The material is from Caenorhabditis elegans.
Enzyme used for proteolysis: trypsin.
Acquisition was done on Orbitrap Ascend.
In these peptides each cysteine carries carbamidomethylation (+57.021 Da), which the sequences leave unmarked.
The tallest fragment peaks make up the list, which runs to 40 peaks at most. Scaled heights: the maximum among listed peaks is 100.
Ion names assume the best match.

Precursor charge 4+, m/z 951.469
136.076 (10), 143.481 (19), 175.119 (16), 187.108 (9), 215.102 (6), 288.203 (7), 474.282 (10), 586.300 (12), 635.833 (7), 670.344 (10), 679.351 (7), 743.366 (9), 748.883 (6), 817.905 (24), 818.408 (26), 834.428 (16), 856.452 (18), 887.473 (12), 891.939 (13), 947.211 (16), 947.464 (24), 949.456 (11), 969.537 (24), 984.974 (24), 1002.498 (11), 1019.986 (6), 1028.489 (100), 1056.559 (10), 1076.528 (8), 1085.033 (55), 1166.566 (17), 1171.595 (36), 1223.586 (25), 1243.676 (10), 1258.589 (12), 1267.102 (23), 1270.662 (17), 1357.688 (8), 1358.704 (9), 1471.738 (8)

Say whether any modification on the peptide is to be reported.
No modification to report.

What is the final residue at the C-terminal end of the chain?
That is arginine (R).

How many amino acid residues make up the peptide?
Residue count: 34.

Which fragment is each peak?
mz,ion
175.12,y1+ +R
288.20,y2+ +L
474.28,y3+ +W
887.47,y7+
1002.50,y8+ +D
1243.68,y10+ +LK
1358.70,y11+ +D
834.43,y14++ +TAH
891.94,y15++ +D
949.46,y16++ +D
984.97,y17++ +A
1028.49,y18++ +S
1085.03,y19++ +I
1166.57,y20++ +Y
1223.59,y21++ +N
1267.10,y22++ +S
743.37,b7+
856.45,b8+ +L
969.54,b9+ +L
1056.56,b10+ +S
1171.60,b11+ +D
586.30,b11++
1270.66,b12+ +V
635.83,b12++
1357.69,b13+ +S
679.35,b13++
1471.74,b14+ +N
817.91,b15++ +Y
1076.53,y19-NH3++
1258.59,y22-NH3++
670.34,b13-H2O++
947.21,parent-NH3++++
187.11,VS internal
215.10,DV internal
136.08,Y immonium
818.41,b15++ 13C
947.46,parent-NH3++++ 13C

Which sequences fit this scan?
ATDLRADLLSDVSNYISADDTAHDLKDANIDWLR
Match confidence: confident, 99%